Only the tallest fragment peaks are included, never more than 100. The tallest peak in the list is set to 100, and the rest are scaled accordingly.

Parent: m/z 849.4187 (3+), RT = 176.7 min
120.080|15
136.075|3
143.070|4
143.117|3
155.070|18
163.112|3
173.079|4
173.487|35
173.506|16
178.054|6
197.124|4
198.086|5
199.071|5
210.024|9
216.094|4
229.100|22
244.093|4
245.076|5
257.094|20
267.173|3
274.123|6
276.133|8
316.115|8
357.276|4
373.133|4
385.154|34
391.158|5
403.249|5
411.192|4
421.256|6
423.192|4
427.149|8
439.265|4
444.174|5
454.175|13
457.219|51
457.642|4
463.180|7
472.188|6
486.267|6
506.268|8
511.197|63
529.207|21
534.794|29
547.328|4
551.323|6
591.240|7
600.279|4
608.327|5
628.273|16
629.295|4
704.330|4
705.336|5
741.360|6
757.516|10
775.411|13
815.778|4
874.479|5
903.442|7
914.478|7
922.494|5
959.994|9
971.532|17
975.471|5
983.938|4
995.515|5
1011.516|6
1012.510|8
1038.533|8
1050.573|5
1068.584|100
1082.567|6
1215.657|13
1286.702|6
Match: C[+39.9949]LQSGVLFQDEAFPPVSHSLGFK (0.75); or anything else (0.25)
Measured neutral mass: 2545.234 Da
Peak identities: 1068.584: y10; 511.197: b5-H2O; 385.154: b3; 534.794: y10++; 229.100: a2; 529.207: b5; 257.094: b2; 971.532: y9; 628.273: b6; 120.080: immonium F; 454.175: b4-H2O; 775.411: y7; 1215.657: y11; 959.994: y17++; 316.115: int(DEA); 276.133: int(FQ); 903.442: y16++; 463.180: int(DEAF); 486.267: y9++; 472.188: b4; 1286.702: y12; 741.360: b7; 551.323: y5; 608.327: y11++; 444.174: int(QDEA); 1050.573: y10-H2O; 245.076: int(DE); 874.479: y8; 244.093: int(QD); 373.133: int(QDE); 600.279: a6

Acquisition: Biological source: Mus musculus. Proteolysis was carried out with trypsin. MS2 spectra: HCD, acquired on Orbitrap Fusion Lumos.